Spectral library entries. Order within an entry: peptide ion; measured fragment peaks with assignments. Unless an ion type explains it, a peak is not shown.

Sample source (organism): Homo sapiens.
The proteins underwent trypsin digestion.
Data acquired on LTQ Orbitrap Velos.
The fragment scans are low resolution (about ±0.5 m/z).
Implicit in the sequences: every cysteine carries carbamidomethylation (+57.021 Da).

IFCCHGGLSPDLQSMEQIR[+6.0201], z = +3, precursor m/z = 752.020
261.18 / 18 (b2)
294.24 / 36 (y2)
421.17 / 51 (b3)
422.33 / 80 (y3)
449.29 / 53 (y7++)
516.61 / 61 (b9++)
551.30 / 267 (y4)
554.31 / 84 (y9-H2O++)
556.25 / 103 (b10-H2O++)
602.95 / 251 (y10-H2O++)
611.87 / 999 (y10++)
622.88 / 302 (b11++)
655.44 / 260 (y11++)
679.44 / 501 (b12++)
682.36 / 340 (y5)
743.38 / 412 (b13++)
769.27 / 956 (y6)
786.93 / 230 (b14++)
843.52 / 134 (b15-H2O++)
852.49 / 179 (b15++)
897.37 / 455 (y7)
898.41 / 145 (y7 M+1)
945.33 / 259 (b8)
981.01 / 195 (b17++)
997.54 / 312 (y17++)
1014.41 / 182 (b9-H2O)
1032.35 / 502 (b9)
1033.34 / 200 (b9 M+1)
1037.54 / 314 (b18++)
1125.45 / 41 (y9)
1126.40 / 37 (y9 M+1)
1222.48 / 100 (y10)
1223.48 / 54 (y10 M+1)
1244.41 / 84 (b11)
1245.46 / 37 (b11 M+1)
1357.44 / 57 (b12)
1358.50 / 36 (b12 M+1)
Estimated probability: 0.99

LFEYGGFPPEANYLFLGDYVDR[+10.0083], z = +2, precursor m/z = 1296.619
562.24 / 110 (y4)
563.33 / 31 (y4 M+1)
649.26 / 89 (b6-H2O)
650.22 / 41 (b6-H2O M+1)
667.27 / 51 (b6)
734.24 / 282 (y6)
735.26 / 109 (y6 M+1)
786.33 / 127 (a7)
796.31 / 185 (b7-H2O)
814.34 / 330 (b7)
815.33 / 188 (b7 M+1)
847.37 / 211 (y7)
848.37 / 129 (y7 M+1)
890.22 / 730 (y15++)
994.44 / 335 (y8)
995.42 / 216 (y8 M+1)
1107.50 / 121 (y9)
1137.54 / 53 (b10)
1208.47 / 43 (b11)
1270.50 / 129 (y10)
1271.58 / 115 (y10 M+1)
1384.67 / 118 (y11)
1455.63 / 162 (y12)
1456.67 / 173 (y12 M+1)
1598.73 / 62 (b14)
1681.72 / 96 (y14)
1778.81 / 999 (y15)
1858.89 / 45 (b16)
Estimated probability: 0.99